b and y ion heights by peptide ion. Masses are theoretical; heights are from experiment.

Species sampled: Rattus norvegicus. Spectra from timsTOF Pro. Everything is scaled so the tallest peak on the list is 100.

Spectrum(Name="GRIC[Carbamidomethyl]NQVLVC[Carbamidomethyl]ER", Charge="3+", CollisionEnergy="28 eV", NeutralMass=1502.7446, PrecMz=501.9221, MZ=np.array([304.162, 327.214, 365.177, 414.711, 464.192, 471.253, 487.245, 563.261, 601.287, 676.345, 729.346, 775.413, 828.414, 941.499]), abundance=np.array([26, 28, 42, 29, 13, 57, 45, 100, 12, 95, 47, 23, 29, 30]), ann=["y2", "b3", "b6²⁺", "b7²⁺", "y3", "b8²⁺", "b4", "y4", "b5", "y5", "b6", "y6", "b7", "b8"])

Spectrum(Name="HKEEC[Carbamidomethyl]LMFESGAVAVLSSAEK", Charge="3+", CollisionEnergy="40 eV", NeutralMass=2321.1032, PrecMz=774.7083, MZ=np.array([399.184, 434.225, 464.704, 521.257, 524.246, 538.239, 602.760, 624.328, 634.341, 646.276, 674.787, 710.305, 733.409, 759.839, 795.358, 797.361, 804.446, 844.892, 903.515, 928.402, 974.552, 1031.573, 1118.605, 1204.513, 1247.648, 1348.566]), abundance=np.array([65, 84, 61, 100, 22, 19, 51, 63, 41, 85, 97, 68, 59, 43, 78, 43, 46, 46, 60, 35, 52, 9, 65, 18, 44, 34]), ann=["b6²⁺", "y4", "b7²⁺", "y5", "b4", "b8²⁺", "b9²⁺", "y13²⁺", "y6", "b10²⁺", "b11²⁺", "b12²⁺", "y7", "b13²⁺", "b14²⁺", "b6", "y8", "b15²⁺", "y9", "b7", "y10", "y11", "y12", "b9", "y13", "b11"])

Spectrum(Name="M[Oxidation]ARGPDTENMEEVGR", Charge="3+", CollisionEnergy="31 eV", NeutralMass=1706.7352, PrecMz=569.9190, MZ=np.array([360.671, 460.251, 529.255, 589.294, 644.282, 667.288, 720.334, 874.372, 988.415, 1119.456]), abundance=np.array([78, 84, 73, 100, 49, 73, 82, 25, 45, 35]), ann=["y6²⁺", "y4", "b5", "y5", "b6", "y12²⁺", "y6", "b8", "b9", "b10"])

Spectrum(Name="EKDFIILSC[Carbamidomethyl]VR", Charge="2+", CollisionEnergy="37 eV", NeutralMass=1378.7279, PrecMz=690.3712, MZ=np.array([258.145, 373.172, 434.218, 520.240, 521.250, 633.324, 634.334, 747.418, 860.502, 1007.571, 1122.598]), abundance=np.array([41, 34, 45, 20, 50, 27, 42, 100, 94, 52, 6]), ann=["b2", "b3", "y3", "b4", "y4", "b5", "y5", "y6", "y7", "y8", "y9"])

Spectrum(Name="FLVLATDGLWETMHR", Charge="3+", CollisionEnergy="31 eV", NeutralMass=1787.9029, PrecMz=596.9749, MZ=np.array([261.160, 360.228, 430.198, 443.218, 473.312, 544.266, 623.288, 658.806, 673.309, 715.348, 764.882, 859.388, 972.472, 1029.493, 1245.568, 1316.605]), abundance=np.array([69, 38, 41, 30, 20, 18, 65, 87, 58, 26, 100, 28, 14, 11, 16, 32]), ann=["b2", "b3", "y6²⁺", "y3", "b4", "y4", "y10²⁺", "y11²⁺", "y5", "y12²⁺", "y13²⁺", "y6", "y7", "y8", "y10", "y11"])

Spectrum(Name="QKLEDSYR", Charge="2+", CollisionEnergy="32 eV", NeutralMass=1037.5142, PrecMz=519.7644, MZ=np.array([257.161, 338.182, 370.245, 425.214, 540.241, 614.314, 669.284, 782.368, 910.463]), abundance=np.array([10, 18, 12, 51, 46, 7, 84, 100, 15]), ann=["b2", "y2", "b3", "y3", "y4", "b5", "y5", "y6", "y7"])

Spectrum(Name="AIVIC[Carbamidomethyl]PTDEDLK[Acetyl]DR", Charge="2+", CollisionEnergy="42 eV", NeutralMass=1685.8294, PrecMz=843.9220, MZ=np.array([185.128, 284.197, 290.146, 397.281, 460.251, 557.312, 573.336, 654.364, 688.362, 755.412, 817.405, 870.439, 932.432, 1033.480, 1114.509, 1130.532, 1290.563, 1397.698, 1403.647, 1502.716]), abundance=np.array([21, 100, 22, 37, 31, 62, 31, 20, 6, 11, 16, 23, 11, 19, 18, 76, 21, 9, 9, 3]), ann=["b2", "b3", "y2", "b4", "y3", "b5", "y4", "b6", "y5", "b7", "y6", "b8", "y7", "y8", "b10", "y9", "y10", "b12", "y11", "y12"])

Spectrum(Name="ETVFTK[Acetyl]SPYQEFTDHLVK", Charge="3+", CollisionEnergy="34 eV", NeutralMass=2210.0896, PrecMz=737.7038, MZ=np.array([246.181, 330.166, 359.265, 477.234, 494.759, 496.324, 611.351, 640.320, 688.846, 712.399, 732.362, 748.388, 817.415, 835.420, 859.467, 867.938, 932.472, 941.473, 988.510, 991.007, 1116.568, 1376.684]), abundance=np.array([20, 46, 34, 35, 35, 23, 15, 36, 49, 13, 100, 20, 34, 33, 24, 81, 26, 58, 37, 78, 17, 12]), ann=["y2", "b3", "y3", "b4", "y8²⁺", "y4", "y5", "y10²⁺", "y11²⁺", "y6", "y12²⁺", "b6", "y13²⁺", "b7", "y7", "y14²⁺", "b8", "y15²⁺", "y8", "y16²⁺", "y9", "y11"])

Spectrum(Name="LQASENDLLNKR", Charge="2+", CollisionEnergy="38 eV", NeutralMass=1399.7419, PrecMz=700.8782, MZ=np.array([529.262, 530.341, 643.425, 758.332, 758.452, 872.495, 1001.537, 1088.569, 1159.607]), abundance=np.array([10, 68, 83, 28, 55, 70, 40, 33, 100]), ann=["b5", "y4", "y5", "b7", "y6", "y7", "y8", "y9", "y10"])

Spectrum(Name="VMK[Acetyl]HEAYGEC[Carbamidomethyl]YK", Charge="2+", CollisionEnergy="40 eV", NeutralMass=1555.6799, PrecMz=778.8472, MZ=np.array([231.116, 310.176, 401.222, 470.207, 538.281, 599.249, 656.271, 667.323, 738.360, 819.334, 890.371, 901.424, 958.445, 1019.414, 1087.488, 1156.473, 1247.518, 1326.578, 1410.582]), abundance=np.array([79, 77, 56, 36, 59, 43, 60, 100, 19, 52, 67, 48, 35, 32, 32, 60, 74, 62, 27]), ann=["b2", "y2", "b3", "y3", "b4", "y4", "y5", "b5", "b6", "y6", "y7", "b7", "b8", "y8", "b9", "y9", "b10", "y10", "b11"])

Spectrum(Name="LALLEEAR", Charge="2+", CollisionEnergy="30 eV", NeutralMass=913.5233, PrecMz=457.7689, MZ=np.array([246.156, 298.213, 375.199, 504.241, 540.339, 617.325, 669.382, 730.409, 801.446]), abundance=np.array([10, 8, 17, 45, 1, 100, 2, 96, 89]), ann=["y2", "b3", "y3", "y4", "b5", "y5", "b6", "y6", "y7"])

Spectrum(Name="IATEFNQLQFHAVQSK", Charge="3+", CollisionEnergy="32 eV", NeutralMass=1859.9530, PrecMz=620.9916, MZ=np.array([362.203, 408.722, 650.344, 669.368, 723.878, 750.386, 788.399, 814.415, 816.436, 838.923, 874.442, 1057.579, 1185.637]), abundance=np.array([100, 79, 72, 71, 41, 48, 71, 56, 49, 75, 37, 42, 52]), ann=["y3", "y7²⁺", "y11²⁺", "y6", "y12²⁺", "b13²⁺", "y13²⁺", "b14²⁺", "y7", "y14²⁺", "y15²⁺", "y9", "y10"])